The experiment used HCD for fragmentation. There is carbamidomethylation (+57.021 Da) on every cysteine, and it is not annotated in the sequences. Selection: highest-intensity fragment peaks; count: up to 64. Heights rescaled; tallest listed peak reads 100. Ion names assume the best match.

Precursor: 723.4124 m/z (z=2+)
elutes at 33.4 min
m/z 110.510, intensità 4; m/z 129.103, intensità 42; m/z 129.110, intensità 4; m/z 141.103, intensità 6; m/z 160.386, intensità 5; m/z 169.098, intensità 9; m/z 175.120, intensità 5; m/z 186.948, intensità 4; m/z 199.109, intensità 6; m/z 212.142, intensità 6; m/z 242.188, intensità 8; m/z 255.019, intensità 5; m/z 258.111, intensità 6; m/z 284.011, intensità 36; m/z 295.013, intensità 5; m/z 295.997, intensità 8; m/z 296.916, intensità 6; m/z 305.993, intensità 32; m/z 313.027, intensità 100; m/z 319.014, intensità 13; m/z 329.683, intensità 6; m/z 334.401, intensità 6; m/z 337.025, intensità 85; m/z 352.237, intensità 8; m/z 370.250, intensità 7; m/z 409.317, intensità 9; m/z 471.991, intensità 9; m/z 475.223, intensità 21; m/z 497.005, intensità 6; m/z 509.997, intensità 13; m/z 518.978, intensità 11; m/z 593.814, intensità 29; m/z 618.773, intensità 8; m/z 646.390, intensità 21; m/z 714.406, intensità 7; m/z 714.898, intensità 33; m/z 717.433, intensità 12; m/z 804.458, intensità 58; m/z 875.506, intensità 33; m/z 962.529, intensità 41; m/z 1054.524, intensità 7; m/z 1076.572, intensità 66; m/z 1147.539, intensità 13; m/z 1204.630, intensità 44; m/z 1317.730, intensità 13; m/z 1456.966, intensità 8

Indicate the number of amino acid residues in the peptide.
Length: 14 residues.

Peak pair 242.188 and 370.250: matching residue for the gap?
Gap of 128.062 observed, consistent with residue mass 128.059 for glutamine (Q).

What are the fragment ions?
175.120: y1, 242.188: b2, 352.237: b3-18, 370.250: b3, 593.814: y12-18^2, 646.390: y6, 714.406: precursor-18^2, 714.898: precursor-17^2, 717.433: y7, 804.458: y8, 875.506: y9, 962.529: y10, 1076.572: y11, 1204.630: y12, 1317.730: y13

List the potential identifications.
KLQNSASATALVSR
Posterior probability: 99%

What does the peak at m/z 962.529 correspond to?
The annotation at m/z 962.529 is y10, which stands for the last 10 residues (SASATALVSR), charge 1+.

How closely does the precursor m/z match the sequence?
The theoretical m/z is 723.4072, which gives an error of +7.2 ppm.